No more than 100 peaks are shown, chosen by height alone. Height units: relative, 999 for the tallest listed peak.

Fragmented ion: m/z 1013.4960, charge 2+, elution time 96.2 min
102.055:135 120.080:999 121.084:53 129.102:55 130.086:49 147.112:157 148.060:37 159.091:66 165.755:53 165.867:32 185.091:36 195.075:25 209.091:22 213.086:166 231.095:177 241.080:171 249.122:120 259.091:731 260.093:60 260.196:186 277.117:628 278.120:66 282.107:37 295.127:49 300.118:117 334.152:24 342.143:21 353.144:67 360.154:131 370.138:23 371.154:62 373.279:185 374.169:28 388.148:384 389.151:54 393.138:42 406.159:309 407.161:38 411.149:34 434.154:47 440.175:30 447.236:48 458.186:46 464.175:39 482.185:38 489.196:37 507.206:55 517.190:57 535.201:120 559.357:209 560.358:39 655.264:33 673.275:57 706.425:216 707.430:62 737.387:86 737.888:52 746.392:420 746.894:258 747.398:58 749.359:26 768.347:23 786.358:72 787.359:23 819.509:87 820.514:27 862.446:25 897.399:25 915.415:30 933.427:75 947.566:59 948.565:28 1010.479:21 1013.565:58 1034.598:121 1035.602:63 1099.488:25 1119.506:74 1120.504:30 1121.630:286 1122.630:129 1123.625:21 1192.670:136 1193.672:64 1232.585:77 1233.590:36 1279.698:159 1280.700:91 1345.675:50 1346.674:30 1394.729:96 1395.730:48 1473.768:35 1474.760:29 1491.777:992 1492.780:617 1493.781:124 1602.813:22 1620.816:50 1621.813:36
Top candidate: EEFEPDSASSQIFWLLK, probability 99%
Formula: C94H136N20O30
Calculated mass: 2024.9731 Da
Precursor error: +2.1 ppm
Residues whose order the peaks leave open: none
Annotation: 120.080: immonium F; 1491.777: y13; 259.091: b2; 277.117: int. EF; 1492.780: y13 isotope; 746.392: y13++; 388.148: b3-H2O; 406.159: b3; 1121.630: y9; 746.894: y13++ isotope; 706.425: y5; 559.357: y4; 260.196: y2; 373.279: y3; 231.095: a2; 241.080: b2-H2O; 213.086: int. PD; 1279.698: y11; 147.112: y1; 1192.670: y10; 102.055: a1; 1122.630: y9 isotope; 1493.781: y13 2nd isotope; 1034.598: y8; 535.201: b4; 249.122: int. EF-CO; 300.118: int. PDS; 1394.729: y12; 1280.700: y11 isotope; 819.509: y6; 737.387: y13-H2O++; 278.120: int. EF isotope; 159.091: immonium W; 1193.672: y10 isotope; 1035.602: y8 isotope; 707.430: y5 isotope; 371.154: int. PDSA; 260.093: b2 isotope; 947.566: y7; 747.398: y13++ 2nd isotope; 517.190: b4-H2O; 129.102: y1-H2O; 507.206: a4; 389.151: b3-H2O isotope; 121.084: immonium F isotope; 737.888: y13-H2O++ isotope; 1620.816: y14; 130.086: y1-NH3; 1395.730: y12 isotope; 447.236: int. IFW; 458.186: int. PDSAS; 560.358: y4 isotope; 407.161: b3 isotope; 282.107: int. PDS-H2O; 489.196: int. FEPD; 185.091: int. PD-CO; 1621.813: y14 isotope; 1473.768: y13-H2O; 1474.760: y13-H2O isotope; 374.169: int. FEP; 948.565: y7 isotope; 820.514: y6 isotope; 334.152: int. FW; 1602.813: y14-H2O; 1123.625: y9 2nd isotope

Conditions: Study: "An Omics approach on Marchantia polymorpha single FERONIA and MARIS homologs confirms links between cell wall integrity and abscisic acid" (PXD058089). The sample derives from Marchantia polymorpha. Experimental condition: run type: fraction series; material: thallus with rhizoids; pooled conditions: Tak-1, Tak-2, Mpfer-1, Mpmri-1; extract: strong cation exchange fractionation; fraction: SCX fraction 6. Proteins were subjected to digestion with trypsin. Peptides were fragmented with HCD and the spectra were recorded on Q Exactive Plus.